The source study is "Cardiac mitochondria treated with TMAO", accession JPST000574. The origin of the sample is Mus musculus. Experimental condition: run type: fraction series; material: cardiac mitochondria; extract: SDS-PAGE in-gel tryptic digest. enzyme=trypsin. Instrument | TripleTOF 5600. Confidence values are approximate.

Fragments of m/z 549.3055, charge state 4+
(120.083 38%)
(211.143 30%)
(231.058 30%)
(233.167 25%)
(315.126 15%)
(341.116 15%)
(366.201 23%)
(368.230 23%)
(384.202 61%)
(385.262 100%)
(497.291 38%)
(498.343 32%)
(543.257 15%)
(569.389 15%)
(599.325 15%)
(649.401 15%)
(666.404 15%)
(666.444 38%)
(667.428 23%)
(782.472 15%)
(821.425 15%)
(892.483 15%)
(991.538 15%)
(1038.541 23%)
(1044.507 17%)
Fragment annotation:
| m/z | ion |
|---|---|
| 385.262 | y3 |
| 384.202 | b3 |
| 120.083 | Imm-F |
| 497.291 | b4 |
| 498.343 | y4 |
| 211.143 | internal LP |
| 368.230 | y3-17 |
| 649.401 | y6-17 |
Best candidate: VFHLPTTTFIGGQEPALPLR (0.60)